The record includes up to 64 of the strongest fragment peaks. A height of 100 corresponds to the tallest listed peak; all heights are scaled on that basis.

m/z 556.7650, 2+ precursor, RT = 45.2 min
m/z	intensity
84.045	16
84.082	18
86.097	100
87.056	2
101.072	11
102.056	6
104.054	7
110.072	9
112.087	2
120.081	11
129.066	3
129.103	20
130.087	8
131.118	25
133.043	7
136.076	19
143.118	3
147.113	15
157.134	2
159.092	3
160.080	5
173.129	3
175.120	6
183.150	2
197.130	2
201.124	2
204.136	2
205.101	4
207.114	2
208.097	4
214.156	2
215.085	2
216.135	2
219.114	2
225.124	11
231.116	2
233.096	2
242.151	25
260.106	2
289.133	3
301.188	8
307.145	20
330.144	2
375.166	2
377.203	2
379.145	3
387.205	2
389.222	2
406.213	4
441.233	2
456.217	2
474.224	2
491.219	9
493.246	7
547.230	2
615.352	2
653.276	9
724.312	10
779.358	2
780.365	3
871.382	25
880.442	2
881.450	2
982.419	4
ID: IQFAC(cam)SVC(cam)K
How sure: 99%
Lower-ranked matches: none close
Molecular formula: C47H77N13O14S2
Theoretical neutral mass: 1111.5154 Da
Matched intensity: 69%
Taxon: Homo sapiens
Measured neutral mass: 1111.515 Da
Residues the ladder does not order: I1-Q2
Fragment annotation: {"y1": 147.113, "y2": 307.145, "y3": 406.213, "y4": 493.246, "y5": 653.276, "y6": 724.312, "y7": 871.382, "b2": 242.151, "b3": 389.222, "y1-H2O": 129.103, "y1-NH3": 130.087, "y2-H2O": 289.133, "y8-NH3": 982.419, "y8-H2O 2+": 491.219, "b2-NH3": 225.124, "a2": 214.156, "FA internal": 219.114, "VC(cam) internal": 260.106, "FAC(cam) internal": 379.145, "imm. Q-NH3": 84.045, "imm. K-NH3": 84.082, "imm. L/I": 86.097, "imm. Q": 101.072, "imm. F": 120.081, "imm. C(cam)": 133.043}

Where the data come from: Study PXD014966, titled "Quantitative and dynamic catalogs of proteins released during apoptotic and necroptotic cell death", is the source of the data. In terms of species, the sample is from Homo sapiens. The study maps proteins released by human myeloid cells undergoing TNF-induced apoptosis or necroptosis using label-free proteomics in time-course experiments. These runs are total proteomes of cells treated with vehicle, a caspase inhibitor, or TNF plus a SMAC mimetic for 1 to 7 hours. The sample: time: 7 h; method: label-free. Cleavage enzyme: trypsin. Fragmentation by HCD.